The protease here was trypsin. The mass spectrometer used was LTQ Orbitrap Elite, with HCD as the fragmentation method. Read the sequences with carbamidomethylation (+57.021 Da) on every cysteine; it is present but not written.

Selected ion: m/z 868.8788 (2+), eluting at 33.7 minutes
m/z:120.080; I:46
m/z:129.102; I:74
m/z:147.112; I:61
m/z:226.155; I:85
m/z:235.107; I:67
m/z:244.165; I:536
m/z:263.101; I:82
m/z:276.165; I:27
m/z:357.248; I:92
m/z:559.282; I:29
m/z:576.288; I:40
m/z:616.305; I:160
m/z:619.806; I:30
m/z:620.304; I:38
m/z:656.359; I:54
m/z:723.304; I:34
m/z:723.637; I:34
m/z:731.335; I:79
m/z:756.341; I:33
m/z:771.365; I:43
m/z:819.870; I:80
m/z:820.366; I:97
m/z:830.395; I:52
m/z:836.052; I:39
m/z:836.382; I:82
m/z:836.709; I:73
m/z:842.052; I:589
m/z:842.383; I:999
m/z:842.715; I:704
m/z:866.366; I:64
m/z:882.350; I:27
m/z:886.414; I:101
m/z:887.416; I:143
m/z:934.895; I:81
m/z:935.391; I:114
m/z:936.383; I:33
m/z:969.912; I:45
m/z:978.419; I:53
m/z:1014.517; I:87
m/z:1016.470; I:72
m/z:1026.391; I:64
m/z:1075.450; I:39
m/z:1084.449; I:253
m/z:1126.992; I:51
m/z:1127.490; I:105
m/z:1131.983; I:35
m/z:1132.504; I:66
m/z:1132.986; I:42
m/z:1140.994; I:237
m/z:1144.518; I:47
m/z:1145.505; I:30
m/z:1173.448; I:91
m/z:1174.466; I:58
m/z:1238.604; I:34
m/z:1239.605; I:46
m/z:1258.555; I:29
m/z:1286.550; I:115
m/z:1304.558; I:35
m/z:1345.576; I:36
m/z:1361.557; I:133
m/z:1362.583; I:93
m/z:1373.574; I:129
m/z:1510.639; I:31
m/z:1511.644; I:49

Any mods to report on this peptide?
None to report.

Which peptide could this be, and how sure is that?
- DFIGCQEGVDGPGETR [confident, 99%]

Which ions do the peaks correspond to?
616.305: y6
887.416: y9
1361.557: y13
1286.550: y12-H2O
1127.490: y11-NH3
263.101: b2
731.335: y7
1016.470: y10
235.107: a2
830.395: y8
1144.518: y11
120.080: imm(F)
1304.558: y12
559.282: y5
276.165: y2

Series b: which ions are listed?
b2.

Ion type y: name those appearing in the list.
y2, y5, y6, y7, y8, y9, y10, y11, y12 and y13.

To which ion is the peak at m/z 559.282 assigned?
mz=559.282; ion=y5; description=the last 5 residues (PGETR), charge 1+

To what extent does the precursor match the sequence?
Calculation gives m/z 868.8809, hence an error of -2.4 ppm.